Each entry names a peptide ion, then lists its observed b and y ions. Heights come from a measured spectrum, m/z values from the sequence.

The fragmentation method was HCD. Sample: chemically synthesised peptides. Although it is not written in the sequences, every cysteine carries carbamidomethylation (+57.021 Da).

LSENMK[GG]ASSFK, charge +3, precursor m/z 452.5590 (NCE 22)
147.113 5 y1
201.123 17 b2
294.181 4 y2
330.166 1 b3
381.213 7 y3
391.214 13 y6^2
409.197 5 b6^2
444.209 6 b4
444.716 1 b7^2
456.734 9 y7^2
468.245 26 y4
488.232 2 b8^2
513.755 14 y8^2
539.282 57 y5
575.249 9 b5
578.277 21 y9^2
621.793 100 y10^2
781.420 9 y6
912.461 3 y7
1026.504 3 y8

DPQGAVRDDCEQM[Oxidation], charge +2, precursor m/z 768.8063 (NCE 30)
166.053 100 y1
213.087 43 b2
294.112 38 y2
341.146 24 b3
398.167 23 b4
469.204 38 b5
557.733 6 b10^2
568.273 11 b6
583.185 5 y4
622.254 28 b11^2
686.283 18 b12^2
711.293 23 y12^2
724.374 12 b7
839.401 20 b8
954.428 23 b9
969.340 32 y7
1068.408 28 y8
1114.458 19 b10
1139.446 19 y9
1196.467 78 y10
1243.501 63 b11
1324.526 14 y11
1371.559 32 b12

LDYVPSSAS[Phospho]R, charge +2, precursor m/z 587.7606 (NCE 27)
175.119 3 y1
229.118 20 b2
342.639 18 y6^2
392.182 64 b3
473.705 1 y8^2
491.250 8 b4
531.219 21 y9^2
588.303 43 b5
684.271 100 y6
783.340 10 y7
946.403 10 y8
1061.430 5 y9

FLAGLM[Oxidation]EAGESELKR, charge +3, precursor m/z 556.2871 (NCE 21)
261.160 20 b2
332.197 3 b3
583.280 4 y10^2
639.822 2 y11^2
668.332 17 y12^2
703.851 100 y13^2
760.393 6 y14^2

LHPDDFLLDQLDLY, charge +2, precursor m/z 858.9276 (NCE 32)
182.081 27 y1
251.150 41 b2
295.165 44 y2
410.192 4 y3
419.708 10 b7^2
463.230 4 b4
476.250 17 b8^2
523.276 3 y4
533.764 26 b9^2
578.257 11 b5
597.793 20 b10^2
651.335 2 y5
654.335 6 b11^2
711.849 16 b12^2
725.325 36 b6
768.391 2 b13^2
838.409 100 b7
951.493 81 b8
1066.520 42 b9
1194.579 45 b10
1307.663 14 b11
1422.690 49 b12
1535.774 2 b13

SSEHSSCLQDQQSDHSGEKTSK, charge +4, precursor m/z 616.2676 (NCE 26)
175.071 2 b2
335.193 2 y3
388.137 10 b7^2
437.225 3 y8^2
441.173 2 b4
444.679 16 b8^2
482.887 10 y13^3
508.709 12 b9^2
525.573 5 y14^3
538.254 11 y10^2
563.268 5 y15^3
566.222 10 b10^2
602.284 16 y11^2
615.237 3 b6
630.251 2 b11^2
666.313 20 y12^2
694.281 3 b12^2
720.319 2 y19^3
723.826 100 y13^2
736.384 2 y7
763.333 3 y20^3
775.268 35 b7
787.856 47 y14^2
792.344 3 y21^3
844.398 8 y15^2
873.442 2 y8
888.352 20 b8
1016.410 6 b9
1131.437 2 b10

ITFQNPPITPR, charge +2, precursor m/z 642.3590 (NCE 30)
175.119 4 y1
215.139 10 b2
272.172 14 y2
292.182 2 y5^2
340.708 15 y6^2
373.219 11 y3
397.730 2 y7^2
490.266 4 b4
535.293 2 y9^2
583.356 20 y5
604.309 6 b5
680.409 100 y6
794.452 39 y7
922.510 13 y8
1069.579 10 y9
1170.627 3 y10

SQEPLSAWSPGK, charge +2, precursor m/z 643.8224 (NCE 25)
204.134 1 y2
216.098 57 b2
301.187 17 y3
345.140 39 b3
388.219 13 y4
442.193 1 b4
471.756 15 y9^2
536.277 5 y10^2
555.277 2 b5
574.298 7 y5
642.309 5 b6
645.336 7 y6
713.346 2 b7
732.367 12 y7
845.452 5 y8
899.426 3 b8
942.504 100 y9
986.458 4 b9
1071.547 39 y10

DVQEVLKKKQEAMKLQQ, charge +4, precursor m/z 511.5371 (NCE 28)
147.076 13 y1
215.103 12 b2
491.625 2 y12^3
516.314 1 y4
524.648 4 y13^3
567.662 17 y14^3
590.338 1 b15^3
610.349 100 y15^3
633.024 5 b16^3
643.371 6 y16^3
647.354 11 y5
680.392 4 y11^2
718.392 2 y6
736.935 4 y12^2
786.469 5 y13^2
847.434 1 y7
850.990 1 y14^2

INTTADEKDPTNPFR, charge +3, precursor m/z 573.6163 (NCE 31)
175.119 7 y1
210.124 2 y3^2
228.134 31 b2
329.182 6 b3
366.195 9 y6^2
419.240 33 y3
487.756 8 y8^2
533.283 15 y4
552.278 12 y9^2
609.791 14 y10^2
634.331 9 y5
645.310 30 y11^2
695.833 36 y12^2
731.383 100 y6
746.357 60 y13^2
803.379 44 y14^2
846.410 36 y7
974.505 13 y8
1103.548 7 y9
1218.575 7 y10
1289.612 4 y11
1390.660 3 y12